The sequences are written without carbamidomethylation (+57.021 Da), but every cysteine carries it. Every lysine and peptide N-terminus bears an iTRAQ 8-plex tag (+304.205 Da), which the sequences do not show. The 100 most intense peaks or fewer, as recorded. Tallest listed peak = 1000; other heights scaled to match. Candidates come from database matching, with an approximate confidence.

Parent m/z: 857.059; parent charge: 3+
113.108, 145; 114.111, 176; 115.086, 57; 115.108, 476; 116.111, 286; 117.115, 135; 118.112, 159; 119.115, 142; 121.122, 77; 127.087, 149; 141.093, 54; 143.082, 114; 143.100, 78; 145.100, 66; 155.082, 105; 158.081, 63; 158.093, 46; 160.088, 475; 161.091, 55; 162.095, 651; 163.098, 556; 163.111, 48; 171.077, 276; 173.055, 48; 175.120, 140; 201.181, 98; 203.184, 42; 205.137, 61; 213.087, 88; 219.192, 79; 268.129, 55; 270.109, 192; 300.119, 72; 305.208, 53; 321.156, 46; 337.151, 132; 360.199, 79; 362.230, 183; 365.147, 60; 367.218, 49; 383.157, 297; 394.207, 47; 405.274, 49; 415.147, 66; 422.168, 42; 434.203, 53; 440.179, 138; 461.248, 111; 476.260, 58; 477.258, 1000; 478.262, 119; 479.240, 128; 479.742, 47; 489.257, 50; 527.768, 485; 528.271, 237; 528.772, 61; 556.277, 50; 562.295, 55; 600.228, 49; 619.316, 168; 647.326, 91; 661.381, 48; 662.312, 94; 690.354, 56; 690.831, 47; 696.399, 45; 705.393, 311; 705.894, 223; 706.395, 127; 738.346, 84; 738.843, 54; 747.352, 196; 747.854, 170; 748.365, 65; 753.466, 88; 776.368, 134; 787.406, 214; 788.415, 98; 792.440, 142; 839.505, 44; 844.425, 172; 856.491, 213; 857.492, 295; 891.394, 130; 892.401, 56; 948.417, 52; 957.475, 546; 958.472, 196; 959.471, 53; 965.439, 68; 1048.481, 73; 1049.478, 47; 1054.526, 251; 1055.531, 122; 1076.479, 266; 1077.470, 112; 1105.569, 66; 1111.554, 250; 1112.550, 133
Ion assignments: 175.120 y1, 360.199 y3, 461.248 y4, 562.295 y5, 619.316 y6, 690.354 y7, 787.406 y8, 394.207 y8++, 844.425 y9, 957.475 y10, 479.240 y10++, 1054.526 y11, 527.768 y11++, 1111.554 y12, 556.277 y12++, 662.312 y14++, 690.831 y15++, 747.352 y16++, 362.230 b1, 477.258 b2, 647.326 b4, 776.368 b5, 891.394 b6, 948.417 b7, 1076.479 b8, 158.093 y1-NH3, 738.346 y16-H2O++, 1048.481 a8, 127.087 internal-GP-CO, 143.082 internal-P(+15.99)G-CO, 155.082 internal-GP, 171.077 internal-P(+15.99)G, 173.055 internal-DG, 213.087 internal-PD, 268.129 internal-P(+15.99)GP, 270.109 internal-GPD, 300.119 internal-P(+15.99)GE, 383.157 internal-P(+15.99)GPD, 415.147 internal-DP(+15.99)GE, 440.179 internal-P(+15.99)GPDG, 600.228 internal-P(+15.99)GEDGQ, 113.108 tag reporter, 114.111 tag reporter, 115.108 tag reporter, 116.111 tag reporter, 117.115 tag reporter, 118.112 tag reporter, 119.115 tag reporter, 121.122 tag reporter, 478.262 b2 isotope, 479.742 y10++ isotope, 528.271 y11++ isotope, 528.772 y11++ 2nd isotope, 738.843 y16-H2O++ isotope, 747.854 y16++ isotope, 788.415 y8 isotope, 892.401 b6 isotope, 958.472 y10 isotope, 959.471 y10 2nd isotope, 1049.478 a8 isotope, 1055.531 y11 isotope, 1112.550 y12 isotope
Top hit: GDP(+15.99)GEDGQP(+15.99)GPDGPP(+15.99)GPAGTTGQR
Estimated confidence: 75%
Also possible: anything else, probability 25%
Neutral mass: 2568.155 Da

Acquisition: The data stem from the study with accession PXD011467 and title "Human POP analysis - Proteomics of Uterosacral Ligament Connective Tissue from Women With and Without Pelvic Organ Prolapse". Sample from Homo sapiens. Recorded for this sample: material: uterosacral ligament connective tissue. The protein sample was treated with trypsin for digestion. Which instrument? Q Exactive.